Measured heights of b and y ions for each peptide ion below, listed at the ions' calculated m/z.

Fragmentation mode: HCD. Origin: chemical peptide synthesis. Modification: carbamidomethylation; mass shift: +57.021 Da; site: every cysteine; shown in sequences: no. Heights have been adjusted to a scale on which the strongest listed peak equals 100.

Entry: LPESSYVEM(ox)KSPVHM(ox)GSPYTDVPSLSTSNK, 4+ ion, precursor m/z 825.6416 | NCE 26
147.113 1 y1
211.144 3 b2
261.156 1 y2
340.187 3 b3
348.188 2 y3
417.222 69 y8++
427.219 1 b4
449.235 3 y4
466.756 5 y9++
514.251 1 b5
536.267 8 y5
631.290 3 b17+++
634.297 2 b11++
649.352 6 y6
663.641 2 b18+++
677.314 1 b6
704.851 3 y13++
717.996 2 b19+++
732.358 2 b13++
736.384 11 y7
748.367 1 y14++
751.678 4 b20+++
776.383 3 b7
790.021 40 b21+++
800.887 1 b14++
823.043 5 b22+++
833.436 100 y8
874.405 1 b15++
905.425 3 b8
929.439 1 y25+++
932.505 3 y9
946.432 8 b17++
1030.474 2 y28+++
1047.532 4 y10
1052.460 1 b9
1076.490 4 b19++
1127.014 1 b20++
1148.579 3 y11
1184.527 24 b21++
1234.061 11 b22++
1408.695 1 y13

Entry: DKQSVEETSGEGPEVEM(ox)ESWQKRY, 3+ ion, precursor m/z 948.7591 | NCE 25
244.129 46 b2
338.182 14 y2
372.188 50 b3
434.227 6 y6++
459.214 18 b8++
459.220 18 b4
466.277 8 y3
558.288 35 b5
572.266 10 y8++
594.336 8 y4
636.788 10 y9++
686.322 24 y10++
687.331 21 b6
737.321 10 b14++
780.415 8 y5
786.855 7 b15++
799.369 18 y12++
816.373 14 b7
827.880 54 y13++
867.447 14 y6
892.401 9 y14++
917.421 13 b8
920.912 34 y15++
964.428 35 y16++
989.415 4 b18++
996.490 7 y7
1004.453 6 b9
1014.952 51 y17++
1079.473 43 y18++
1125.971 4 b20++
1143.525 8 y8
1143.995 100 y19++
1190.517 9 b11
1193.529 24 y20++
1237.045 56 y21++
1272.568 10 y9
1301.074 32 y22++

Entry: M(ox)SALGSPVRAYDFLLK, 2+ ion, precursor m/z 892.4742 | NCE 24
147.113 57 y1
235.075 12 b2
260.197 62 y2
373.281 13 y3
476.217 10 b5
520.349 100 y4
632.803 26 b12++
706.337 56 b13++
762.879 74 b14++
775.440 11 y14++
819.421 34 b15++
1221.699 17 y10
1264.599 85 b12
1411.667 14 b13
1524.752 47 b14
1637.836 37 b15

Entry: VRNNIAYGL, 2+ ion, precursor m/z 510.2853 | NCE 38
132.102 65 y1
189.123 76 y2
242.635 4 b4++
256.177 7 b2
299.177 5 b5++
334.696 1 b6++
352.187 11 y3
370.220 5 b3
423.224 1 y4
444.738 1 b8++
484.263 84 b4
536.308 1 y5
597.347 50 b5
668.384 100 b6
831.447 18 b7
888.469 16 b8
920.495 1 y8

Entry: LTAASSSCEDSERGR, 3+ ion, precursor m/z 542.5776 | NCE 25
215.139 19 b2
286.176 1 b3
302.662 1 y5++
357.213 3 b4
444.245 1 b5
504.712 1 y8++
548.228 4 y9++
591.744 9 y10++
604.316 1 y5
635.260 29 y11++
670.778 27 y12++
697.796 1 b13++
706.297 100 y13++
756.821 27 y14++

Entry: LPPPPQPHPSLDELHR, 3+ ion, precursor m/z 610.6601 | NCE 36
175.119 16 y1
211.144 19 b2
425.262 4 y3
483.754 13 y8++
552.283 3 y9++
554.305 15 y4
600.810 10 y10++
669.331 5 y5
713.365 21 y12++
761.892 100 y13++
782.416 5 y6
810.418 26 y14++
869.448 8 y7
966.500 46 y8
1103.559 5 y9
1200.612 32 y10
1425.723 17 y12

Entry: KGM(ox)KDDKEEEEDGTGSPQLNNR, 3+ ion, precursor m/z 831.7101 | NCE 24
175.119 4 y1
289.162 7 y2
371.204 17 y6++
403.205 15 y3
516.289 13 y4
522.265 5 y10++
539.248 10 b9++
576.281 5 b5
603.769 23 b10++
668.290 36 b11++
691.308 7 b6
725.804 74 b12++
741.400 100 y6
754.315 17 b13++
773.342 11 y14++
804.838 60 b14++
828.432 27 y7
833.349 31 b15++
876.865 88 b16++
885.454 63 y8
901.911 6 y16++
959.425 8 y17++
986.501 14 y9
989.421 12 b18++
1043.523 31 y10
1045.963 11 b19++
1102.984 11 b20++
1158.550 17 y11
1183.014 9 y21++

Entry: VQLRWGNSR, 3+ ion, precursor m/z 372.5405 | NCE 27
175.119 3 y1
228.134 5 b2
262.151 1 y2
376.194 1 y3
388.202 6 y6++
433.215 5 y4
444.744 84 y7++
497.319 1 b4
508.773 100 y8++
619.295 9 y5

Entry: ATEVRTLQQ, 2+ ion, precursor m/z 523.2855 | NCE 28
147.076 25 y1
173.092 50 b2
275.135 9 y2
302.135 9 b3
329.680 2 b6++
372.722 3 y6++
386.222 5 b7++
401.203 3 b4
450.251 5 b8++
557.304 18 b5
645.368 29 y5
658.352 20 b6
744.436 58 y6
771.436 71 b7
873.479 100 y7
899.495 98 b8
974.527 7 y8

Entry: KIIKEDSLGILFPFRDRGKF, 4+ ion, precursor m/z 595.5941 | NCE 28
166.086 38 y1
242.186 7 b2
254.156 2 y4++
294.181 4 y2
355.270 8 b3
364.221 5 b6++
407.737 2 b7++
464.279 5 b8++
465.935 2 y11+++
484.942 3 y12+++
492.790 2 b9++
507.304 2 y4
511.780 11 y8++
549.332 2 b10++
585.314 22 y9++
622.331 3 y5
641.856 50 y10++
675.702 12 y17+++
698.398 21 y11++
713.397 17 y18+++
726.909 100 y12++
751.091 15 y19+++
783.451 10 y13++
814.467 4 b7
826.967 8 y14++
884.481 4 y15++
949.002 9 y16++
984.572 6 b9
1013.049 3 y17++

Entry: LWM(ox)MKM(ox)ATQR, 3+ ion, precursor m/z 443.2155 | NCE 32
159.092 100 W immonium
175.119 75 y1
300.171 29 b2
375.700 29 y6++
404.225 45 y3
441.220 35 y7++
447.206 16 b3
475.262 79 y4
514.738 79 y8++
607.778 53 y9++
622.298 69 y5
750.393 39 y6
881.433 33 y7